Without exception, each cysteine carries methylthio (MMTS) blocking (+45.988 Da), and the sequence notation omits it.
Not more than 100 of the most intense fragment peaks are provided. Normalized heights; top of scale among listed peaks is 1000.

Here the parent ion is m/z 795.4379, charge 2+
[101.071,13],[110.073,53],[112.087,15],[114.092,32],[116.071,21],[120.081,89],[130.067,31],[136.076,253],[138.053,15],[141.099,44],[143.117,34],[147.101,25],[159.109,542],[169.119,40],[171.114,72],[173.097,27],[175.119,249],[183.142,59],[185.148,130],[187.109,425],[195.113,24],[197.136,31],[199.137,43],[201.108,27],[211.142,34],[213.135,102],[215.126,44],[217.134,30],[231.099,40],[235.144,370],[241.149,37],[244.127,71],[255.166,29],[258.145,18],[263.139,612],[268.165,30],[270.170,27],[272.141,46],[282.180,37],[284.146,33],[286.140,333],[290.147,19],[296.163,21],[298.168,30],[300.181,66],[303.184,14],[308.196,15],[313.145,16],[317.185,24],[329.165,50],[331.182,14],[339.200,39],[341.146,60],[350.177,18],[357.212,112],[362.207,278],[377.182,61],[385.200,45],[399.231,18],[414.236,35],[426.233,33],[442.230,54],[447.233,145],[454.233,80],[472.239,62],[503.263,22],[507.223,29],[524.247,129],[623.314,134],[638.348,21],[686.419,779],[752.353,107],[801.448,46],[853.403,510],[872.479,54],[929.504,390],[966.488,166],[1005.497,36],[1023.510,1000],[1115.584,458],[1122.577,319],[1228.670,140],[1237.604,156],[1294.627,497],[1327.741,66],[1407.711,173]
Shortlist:
1. YVVIWGADPLSTLR (secure)
PTMs: none
Calculated monoisotopic mass: 1588.8613 Da
Backbone bonds with an ion: 8 of 13
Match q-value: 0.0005
What each peak is:
- imm(R-NH3), 112.09
- imm(Y), 136.08
- y1, 175.12
- a2, 235.14
- b2, 263.14
- GADP internal, 341.15
- b3, 362.21
- y6, 686.42
- y7, 801.45
- y8, 872.48
- y9, 929.50
- y10, 1115.58
- y11, 1228.67
- y12, 1327.74

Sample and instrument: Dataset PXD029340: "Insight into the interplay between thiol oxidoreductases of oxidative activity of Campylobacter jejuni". Sample source (organism): Campylobacter jejuni subsp. jejuni 81116. Sample details: strain: 81116; genome: CP000814; material: cells; extract: periplasmic proteins (osmotic shock, TCA precipitation); medium: BHI with 5% fetal bovine serum; time: 16-18 h; setting: microaerobic, 37 °C. Enzymatic digestion was performed using trypsin. Tandem mass spectra were obtained on Q Exactive.